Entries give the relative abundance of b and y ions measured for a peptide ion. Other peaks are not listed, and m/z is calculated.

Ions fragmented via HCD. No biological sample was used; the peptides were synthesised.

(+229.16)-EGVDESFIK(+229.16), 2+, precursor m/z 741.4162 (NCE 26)
359.213; 30% "b1"
376.276; 44% "y1"
416.234; 4% "b2"
489.360; 16% "y2"
515.303; 25% "b3"
630.330; 100% "b4"
636.428; 6% "y3"
723.460; 32% "y4"
759.372; 36% "b5"
852.503; 86% "y5"
967.530; 22% "y6"
993.473; 17% "b7"
1106.557; 34% "b8"
1123.620; 27% "y8"

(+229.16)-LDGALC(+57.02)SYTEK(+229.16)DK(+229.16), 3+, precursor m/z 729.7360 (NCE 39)
343.254; 33% "b1"
376.276; 100% "y1"
424.784; 20% "y3++"
458.281; 79% "b2"
489.305; 7% "y4++"
491.303; 20% "y2"
515.303; 18% "b3"
539.829; 13% "y5++"
586.340; 49% "b4"
621.361; 7% "y6++"
664.877; 9% "y7++"
699.424; 28% "b5"
744.892; 11% "y8++"
801.434; 7% "y9++"
836.953; 2% "y10++"
848.561; 8% "y3"
848.953; 3% "b11++"
859.455; 11% "b6"
865.463; 20% "y11++"
906.466; 18% "b12++"
922.977; 11% "y12++"
946.487; 9% "b7"
977.603; 6% "y4"
1078.651; 9% "y5"
1109.550; 5% "b8"
1210.598; 3% "b9"
1241.714; 4% "y6"
1328.746; 5% "y7"
1339.640; 3% "b10"
1488.777; 4% "y8"
1601.861; 2% "y9"

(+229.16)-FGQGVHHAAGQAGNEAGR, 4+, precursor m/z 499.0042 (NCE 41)
175.119; 29% "y1"
232.140; 41% "y2"
303.178; 68% "y3"
331.514; 4% "b7+++"
355.193; 9% "b8+++"
377.239; 9% "b1"
378.872; 4% "b9+++"
397.879; 5% "b10+++"
428.237; 47% "b6++"
432.220; 33% "y4"
434.260; 12% "b2"
496.767; 100% "b7++"
532.285; 74% "b8++"
546.263; 36% "y5"
562.319; 11% "b3"
567.804; 38% "b9++"
596.315; 39% "b10++"
603.284; 57% "y6"
619.340; 36% "b4"
660.344; 22% "b11++"
674.322; 30% "y7"
718.409; 58% "b5"
724.373; 4% "b13++"
855.467; 92% "b6"

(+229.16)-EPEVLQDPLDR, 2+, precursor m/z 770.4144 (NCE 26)
175.119; 13% "y1"
359.213; 20% "b1"
500.283; 87% "y4"
585.308; 3% "b3"
591.312; 3% "y10++"
684.377; 4% "b4"
743.368; 1% "y6"
797.461; 3% "b5"
856.452; 2% "y7"
925.519; 3% "b6"
955.521; 3% "y8"
1040.546; 100% "b7"
1181.616; 31% "y10"
1250.683; 1% "b9"
1365.710; 15% "b10"

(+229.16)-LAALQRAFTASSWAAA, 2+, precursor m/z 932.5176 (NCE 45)
161.092; 16% "y2"
232.129; 2% "y3"
343.254; 76% "b1"
414.291; 71% "b2"
485.328; 100% "b3"
550.843; 6% "b8++"
598.413; 68% "b4"
601.366; 11% "b9++"
636.885; 8% "b10++"
680.401; 15% "b11++"
723.917; 8% "b12++"
726.471; 30% "b5"
882.572; 4% "b6"
1446.827; 3% "b12"
1450.744; 4% "y14"
1521.781; 3% "y15"

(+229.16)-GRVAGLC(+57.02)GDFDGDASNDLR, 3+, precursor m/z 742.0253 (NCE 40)
175.119; 39% "y1"
222.150; 7% "b2++"
287.192; 2% "b1"
288.203; 100% "y2"
307.203; 1% "b4++"
335.714; 6% "b5++"
392.256; 3% "b6++"
403.230; 2% "y3"
443.293; 2% "b2"
472.271; 6% "b7++"
500.782; 4% "b8++"
517.273; 2% "y4"
558.295; 65% "b9++"
604.305; 7% "y5"
613.398; 2% "b4"
631.829; 5% "b10++"
670.420; 5% "b5"
675.342; 33% "y6"
689.343; 25% "b11++"
717.854; 6% "b12++"
775.367; 34% "b13++"
783.504; 3% "b6"
790.369; 3% "y7"
810.885; 4% "b14++"
847.390; 27% "y8"
911.423; 1% "b16++"
962.417; 13% "y9"
968.936; 5% "b17++"
969.442; 4% "y18++"
1000.556; 1% "b8"
1109.486; 10% "y10"
1115.583; 9% "b9"
1281.534; 4% "y12"
1377.678; 3% "b11"
1441.565; 2% "y13"
1781.776; 1% "y17"

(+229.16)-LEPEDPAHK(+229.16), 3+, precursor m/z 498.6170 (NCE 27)
257.171; 42% "y2++"
292.690; 5% "y3++"
341.216; 100% "y4++"
343.254; 2% "b1"
376.276; 24% "y1"
398.729; 17% "y5++"
472.297; 13% "b2"
511.777; 9% "y7++"
513.335; 19% "y2"
559.788; 4% "b8++"
584.372; 4% "y3"
681.424; 3% "y4"
698.392; 12% "b4"
813.419; 61% "b5"
981.509; 9% "b7"

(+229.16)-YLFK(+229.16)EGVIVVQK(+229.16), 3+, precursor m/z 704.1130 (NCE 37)
376.276; 22% "y1"
393.234; 14% "b1"
486.326; 3% "y7++"
504.334; 25% "y2"
505.826; 9% "b4++"
506.318; 11% "b2"
570.347; 14% "b5++"
598.858; 30% "b6++"
603.403; 31% "y3"
648.392; 100% "b7++"
653.386; 4% "b3"
702.471; 25% "y4"
704.934; 55% "b8++"
729.476; 6% "y9++"
754.468; 29% "b9++"
803.011; 9% "y10++"
804.002; 13% "b10++"
815.555; 18% "y5"
859.553; 10% "y11++"
868.032; 4% "b11++"
914.624; 4% "y6"
971.645; 10% "y7"
1100.688; 4% "y8"
1139.687; 3% "b5"
1295.776; 3% "b7"
1408.860; 3% "b8"

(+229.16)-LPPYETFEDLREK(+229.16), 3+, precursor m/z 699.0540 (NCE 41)
253.163; 6% "y2++"
331.213; 3% "y3++"
343.254; 79% "b1"
376.276; 20% "y1"
387.755; 100% "y4++"
440.307; 6% "b2"
445.269; 7% "y5++"
505.318; 16% "y2"
583.324; 2% "y7++"
633.848; 7% "y8++"
661.419; 1% "y3"
698.370; 5% "y9++"
700.423; 4% "b4"
774.503; 14% "y4"
779.901; 7% "y10++"
828.428; 22% "y11++"
876.954; 21% "y12++"
889.530; 2% "y5"
930.513; 2% "b6"
1018.573; 1% "y6"
1165.641; 1% "y7"
1266.689; 2% "y8"

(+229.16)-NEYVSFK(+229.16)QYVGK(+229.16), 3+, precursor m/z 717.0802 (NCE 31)
344.213; 28% "b1"
376.276; 33% "y1"
433.297; 80% "y2"
473.256; 52% "b2"
532.366; 46% "y3"
590.876; 27% "y6++"
636.319; 35% "b3"
663.877; 85% "b7++"
695.429; 100% "y4"
707.927; 67% "y8++"
727.906; 85% "b8++"
735.387; 33% "b4"
757.461; 41% "y9++"
809.438; 71% "b9++"
822.419; 20% "b5"
823.488; 36% "y5"
838.992; 68% "y10++"
858.972; 63% "b10++"
887.482; 23% "b11++"
903.514; 38% "y11++"
969.488; 8% "b6"
1180.745; 4% "y6"
1414.846; 7% "y8"

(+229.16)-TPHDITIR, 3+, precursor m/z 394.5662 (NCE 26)
175.119; 21% "y1"
283.168; 50% "b3++"
288.203; 6% "y2"
331.218; 33% "b1"
340.682; 100% "b4++"
377.714; 2% "y6++"
389.251; 38% "y3"
397.224; 8% "b5++"
426.240; 9% "y7++"
428.271; 9% "b2"
447.748; 4% "b6++"
502.335; 49% "y4"
565.330; 3% "b3"
617.362; 83% "y5"
680.357; 4% "b4"
754.421; 6% "y6"